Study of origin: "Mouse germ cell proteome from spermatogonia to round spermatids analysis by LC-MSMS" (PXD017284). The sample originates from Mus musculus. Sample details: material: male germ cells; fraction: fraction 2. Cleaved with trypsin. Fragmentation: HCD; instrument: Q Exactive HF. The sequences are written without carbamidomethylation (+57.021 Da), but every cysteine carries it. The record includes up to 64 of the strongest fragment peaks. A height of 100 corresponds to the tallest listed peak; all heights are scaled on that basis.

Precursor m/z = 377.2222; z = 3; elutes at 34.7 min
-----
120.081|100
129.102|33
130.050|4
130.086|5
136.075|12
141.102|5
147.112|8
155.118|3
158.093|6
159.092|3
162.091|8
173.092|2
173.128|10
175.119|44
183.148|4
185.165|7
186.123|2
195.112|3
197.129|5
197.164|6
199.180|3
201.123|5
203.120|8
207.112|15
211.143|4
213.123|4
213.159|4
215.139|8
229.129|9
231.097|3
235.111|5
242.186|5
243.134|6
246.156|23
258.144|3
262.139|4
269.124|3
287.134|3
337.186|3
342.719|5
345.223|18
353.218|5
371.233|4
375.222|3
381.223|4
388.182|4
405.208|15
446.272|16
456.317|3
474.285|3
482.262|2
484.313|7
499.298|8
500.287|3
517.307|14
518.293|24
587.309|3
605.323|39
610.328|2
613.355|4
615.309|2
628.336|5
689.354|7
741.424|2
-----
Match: KLELEATVAR [99%]
Modifications: none; Chemical formula: C49H88N14O16; Theoretical neutral mass: 1128.6503 Da; Mass error: -4.9 ppm; Explained intensity: 29%; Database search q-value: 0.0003; Protein's organism: Mus musculus; Measured neutral mass: 1128.645 Da
Peak identities: 158.093 is y1-NH3 | 175.119 is y1 | 229.129 is y2-NH3 | 242.186 is b2 | 246.156 is y2 | 345.223 is y3 | 353.218 is b3-H2O | 446.272 is y4 | 456.317 is a4 | 484.313 is b4 | 499.298 is y5-H2O | 500.287 is y5-NH3 | 517.307 is y5 | 613.355 is b5 | 628.336 is y6-H2O | 741.424 is y7-H2O